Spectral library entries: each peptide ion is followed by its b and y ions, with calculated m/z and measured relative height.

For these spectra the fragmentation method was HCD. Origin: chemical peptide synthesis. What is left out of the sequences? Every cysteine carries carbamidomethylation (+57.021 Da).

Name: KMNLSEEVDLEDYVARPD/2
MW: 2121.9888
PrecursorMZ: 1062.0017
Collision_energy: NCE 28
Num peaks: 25
231.098 16 y2
260.143 15 b2
374.186 19 b3
387.199 19 y3
458.236 29 y4
487.270 34 b4
557.304 19 y5
574.302 21 b5
703.344 20 b6
720.367 60 y6
832.387 27 b7
833.387 8 b14^2+
835.394 33 y7
931.455 34 b8
932.434 11 y16^2+
946.957 100 b16^2+
964.437 39 y8
997.954 11 y17^2+
1046.482 38 b9
1077.521 41 y9
1192.548 58 y10
1291.616 42 y11
1403.636 15 b12
1420.659 14 y12
1549.702 12 y13

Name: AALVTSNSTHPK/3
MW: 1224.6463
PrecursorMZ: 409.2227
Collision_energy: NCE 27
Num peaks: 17
143.081 53 b2
147.113 2 y1
244.166 41 y2
256.166 32 b3
342.177 3 y6^2+
381.224 11 y3
385.693 15 y7^2+
436.217 63 y8^2+
482.272 12 y4
485.751 40 y9^2+
542.293 13 y10^2+
569.304 33 y5
577.812 5 y11^2+
683.347 36 y6
770.379 66 y7
871.427 100 y8
970.495 11 y9

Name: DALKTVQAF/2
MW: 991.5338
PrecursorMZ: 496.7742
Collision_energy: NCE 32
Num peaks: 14
166.086 100 y1
187.071 21 b2
237.123 34 y2
300.155 7 b3
365.182 4 y3
378.716 3 b7^2+
428.250 5 b4
439.261 1 y8^2+
529.298 11 b5
628.366 16 b6
693.393 12 y6
756.425 15 b7
806.477 8 y7
827.462 7 b8

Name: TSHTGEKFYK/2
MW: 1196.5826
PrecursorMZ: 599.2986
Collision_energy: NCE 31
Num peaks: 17
147.113 47 y1
189.087 30 b2
310.176 34 y2
326.146 28 b3
427.194 13 b4
457.245 12 y3
505.259 100 y8^2+
526.246 5 b9^2+
548.775 34 y9^2+
585.340 7 y4
613.258 5 b6
741.353 17 b7
771.404 40 y6
872.451 76 y7
888.421 13 b8
1009.510 15 y8
1051.484 17 b9

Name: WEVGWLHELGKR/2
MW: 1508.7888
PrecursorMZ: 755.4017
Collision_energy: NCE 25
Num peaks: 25
175.119 19 y1
303.214 2 y2
316.129 39 b2
360.235 9 y3
415.198 10 b3
472.219 7 b4
473.319 15 y4
519.796 5 y8^2+
548.307 27 y9^2+
597.841 100 y10^2+
602.362 15 y5
658.298 8 b5
662.362 17 y11^2+
739.421 46 y6
771.382 9 b6
852.505 36 y7
908.441 8 b7
1037.484 9 b8
1038.584 12 y8
1095.606 38 y9
1150.568 6 b9
1194.674 22 y10
1207.589 2 b10
1323.717 2 y11
1335.684 10 b11

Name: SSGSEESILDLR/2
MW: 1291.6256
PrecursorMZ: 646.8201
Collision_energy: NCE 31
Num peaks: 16
175.071 26 b2
175.119 12 y1
232.093 9 b3
288.203 100 y2
319.125 9 b4
403.230 28 y3
448.167 5 b5
516.314 42 y4
577.210 4 b6
629.398 24 y5
664.242 2 b7
716.430 70 y6
845.473 57 y7
974.515 31 y8
1061.547 16 y9
1118.569 29 y10

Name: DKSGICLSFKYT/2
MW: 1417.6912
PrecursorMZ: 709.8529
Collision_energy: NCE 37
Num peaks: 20
120.066 11 y1
244.129 100 b2
283.129 80 y2
331.161 45 b3
388.183 20 b4
411.224 59 y3
501.267 45 b5
558.292 16 y4
588.292 7 y10^2+
645.324 20 y5
650.324 7 b11^2+
661.297 34 b6
758.408 7 y6
774.381 32 b7
861.413 30 b8
918.439 20 y7
1008.482 36 b9
1088.544 9 y9
1136.577 16 b10
1175.577 20 y10

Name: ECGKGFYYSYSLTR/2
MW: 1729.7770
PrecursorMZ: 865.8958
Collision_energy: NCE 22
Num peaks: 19
175.119 7 y1
290.081 20 b2
347.102 10 b3
475.197 18 b4
476.283 15 y4
532.218 9 b5
639.346 9 y5
679.287 21 b6
692.848 10 y11^2+
721.359 43 y12^2+
726.378 28 y6
801.375 47 y13^2+
842.350 16 b7
889.441 39 y7
1005.413 10 b8
1052.505 46 y8
1199.573 18 y9
1255.509 7 b10
1256.595 100 y10

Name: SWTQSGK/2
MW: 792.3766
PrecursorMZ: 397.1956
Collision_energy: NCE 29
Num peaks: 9
147.113 5 y1
204.134 9 y2
274.119 23 b2
291.166 44 y3
353.680 1 y6^2+
375.166 1 b3
419.225 8 y4
520.273 100 y5
706.352 4 y6

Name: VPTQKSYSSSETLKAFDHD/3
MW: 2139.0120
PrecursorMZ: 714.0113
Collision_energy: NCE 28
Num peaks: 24
134.045 23 y1
197.128 50 b2
271.104 64 y2
386.131 23 y3
426.235 18 b4
473.735 36 y8^2+
533.199 18 y4
581.772 14 y10^2+
604.236 64 y5
625.288 18 y11^2+
668.804 23 y12^2+
704.851 91 b13^2+
732.331 64 y6
750.336 41 y13^2+
768.899 14 b14^2+
793.852 77 y14^2+
845.415 41 y7
857.900 73 y15^2+
921.929 27 y16^2+
935.465 59 b17^2+
946.463 36 y8
972.453 100 y17^2+
1020.979 45 y18^2+
1194.564 14 b11

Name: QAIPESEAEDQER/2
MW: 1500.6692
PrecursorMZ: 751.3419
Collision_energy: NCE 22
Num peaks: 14
200.103 19 b2
313.187 70 b3
432.220 2 y3
547.247 2 y4
595.252 77 y10^2+
651.794 12 y11^2+
676.290 2 y5
747.327 6 y6
755.357 1 b7
876.369 3 y7
963.401 5 y8
1092.444 2 y9
1189.497 100 y10
1302.581 4 y11